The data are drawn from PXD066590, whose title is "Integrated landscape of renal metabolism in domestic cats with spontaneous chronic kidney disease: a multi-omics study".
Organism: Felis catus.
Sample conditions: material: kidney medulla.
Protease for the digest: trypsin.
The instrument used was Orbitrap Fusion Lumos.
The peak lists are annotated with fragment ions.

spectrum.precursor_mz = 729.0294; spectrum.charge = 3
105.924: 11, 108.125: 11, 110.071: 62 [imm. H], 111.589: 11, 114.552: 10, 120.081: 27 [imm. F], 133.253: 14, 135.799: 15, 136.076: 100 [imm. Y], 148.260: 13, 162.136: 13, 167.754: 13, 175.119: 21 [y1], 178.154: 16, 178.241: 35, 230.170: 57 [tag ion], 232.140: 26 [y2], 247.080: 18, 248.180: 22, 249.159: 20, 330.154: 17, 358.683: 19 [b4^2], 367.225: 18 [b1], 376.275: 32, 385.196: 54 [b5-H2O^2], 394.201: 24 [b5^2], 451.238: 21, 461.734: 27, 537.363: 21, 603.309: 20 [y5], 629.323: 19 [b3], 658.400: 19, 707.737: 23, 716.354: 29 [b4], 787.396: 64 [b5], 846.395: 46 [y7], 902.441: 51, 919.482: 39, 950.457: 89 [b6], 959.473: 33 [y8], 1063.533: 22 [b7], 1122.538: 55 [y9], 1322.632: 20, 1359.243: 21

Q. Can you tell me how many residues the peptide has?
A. The peptide is 16 residues long.

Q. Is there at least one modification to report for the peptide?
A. Reportable modification: yes; a TMT 6/10/11-plex tag on the N-terminus.

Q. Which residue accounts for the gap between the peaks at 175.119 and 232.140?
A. The step is 57.021; glycine (G) has residue mass 57.021 and matches it.

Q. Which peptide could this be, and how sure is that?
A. [TMT6plex]-HFDSAYLYLNEEEIGR
P(correct): 0.99

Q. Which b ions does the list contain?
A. b1, b3, b4, b5, b6 and b7.

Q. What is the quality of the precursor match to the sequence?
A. Since the calculated m/z is 729.0303, the error works out to -1.2 ppm.

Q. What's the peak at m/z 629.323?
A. At m/z 629.323 the ion is b3, which denotes the first 3 residues (HFD), charge 1+.